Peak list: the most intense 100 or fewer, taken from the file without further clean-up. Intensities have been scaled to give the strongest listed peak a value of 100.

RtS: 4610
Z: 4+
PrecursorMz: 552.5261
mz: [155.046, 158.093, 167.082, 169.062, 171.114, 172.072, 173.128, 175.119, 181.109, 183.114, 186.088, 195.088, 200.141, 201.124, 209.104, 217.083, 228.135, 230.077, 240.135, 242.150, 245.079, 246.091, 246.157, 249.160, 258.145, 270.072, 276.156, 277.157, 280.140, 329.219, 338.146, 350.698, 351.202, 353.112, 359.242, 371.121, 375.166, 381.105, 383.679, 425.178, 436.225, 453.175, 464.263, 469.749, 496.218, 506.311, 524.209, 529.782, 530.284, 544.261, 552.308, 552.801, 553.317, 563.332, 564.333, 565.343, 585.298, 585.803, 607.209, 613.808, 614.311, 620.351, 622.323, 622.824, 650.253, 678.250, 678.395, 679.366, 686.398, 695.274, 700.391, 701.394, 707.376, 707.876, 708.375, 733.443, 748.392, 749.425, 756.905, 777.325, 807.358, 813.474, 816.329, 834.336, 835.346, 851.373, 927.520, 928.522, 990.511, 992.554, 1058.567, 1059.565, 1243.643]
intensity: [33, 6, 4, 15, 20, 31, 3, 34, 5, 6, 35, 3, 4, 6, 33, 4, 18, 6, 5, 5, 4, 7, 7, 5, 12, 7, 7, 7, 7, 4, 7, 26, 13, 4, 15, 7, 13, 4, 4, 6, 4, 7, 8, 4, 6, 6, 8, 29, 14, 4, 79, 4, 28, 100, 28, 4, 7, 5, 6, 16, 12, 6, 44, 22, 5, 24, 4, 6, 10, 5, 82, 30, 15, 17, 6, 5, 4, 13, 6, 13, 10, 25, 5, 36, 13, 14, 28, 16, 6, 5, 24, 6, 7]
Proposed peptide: GNDEAHAVGLGQMNLHGFLAR (99%)
Theoretical neutral mass: 2206.0702 Da; Intensity explained: 75%; Cleavages seen: 14 of 20; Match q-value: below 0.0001; Source protein: Ribonucleoside-diphosphate reductase (Pden_4377, A1BA97); Location: 456-476; Species: Paracoccus denitrificans; Observed mass: 2206.075 Da; Stretches of unproven order: G1-N2, D3-A7, G11-Q12
Explained peaks: 175.119 [y1], 246.157 [y2], 359.242 [y3], 506.311 [y4], 563.332 [y5], 700.391 [y6], 350.698 [y6++], 813.474 [y7], 927.520 [y8], 464.263 [y8++], 1058.567 [y9], 529.782 [y9++], 1243.643 [y11], 622.323 [y11++], 707.376 [y13++], 756.905 [y14++], 172.072 [b2], 695.274 [b7], 851.373 [b9], 158.093 [y1-NH3], 585.298 [y10-NH3++], 613.808 [y11-NH3++], 748.392 [y14-NH3++], 155.046 [b2-NH3], 270.072 [b3-NH3], 607.209 [b6-NH3], 678.250 [b7-NH3], 777.325 [b8-NH3], 834.336 [b9-NH3], 171.114 [internal-AV], 181.109 [internal-AH-CO], 186.088 [internal-GQ], 195.088 [internal-HG], 200.141 [internal-NL-CO], 209.104 [internal-AH], 217.083 [internal-DE-CO], 228.135 [internal-NL], 230.077 [internal-ND], 245.079 [internal-DE], 246.091 [internal-MN], 280.140 [internal-AHA], 338.146 [internal-EAH], 453.175 [internal-DEAH], 351.202 [y6++ 13C], 530.284 [y9++ 13C], 564.333 [y5 13C], 585.803 [y10-NH3++ 13C], 614.311 [y11-NH3++ 13C], 622.824 [y11++ 13C], 701.394 [y6 13C], 707.876 [y13++ 13C], 708.375 [y13++ 13C2], 835.346 [b9-NH3 13C], 928.522 [y8 13C], 1059.565 [y9 13C]

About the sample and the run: Sampled organism(s): Paracoccus denitrificans PD1222. Sample details: strain: PD1222; material: cells; time: mid-exponential phase; extract: SDS lysate, tryptic peptides (SP3). Protein cleavage by trypsin. The data come from Q Exactive.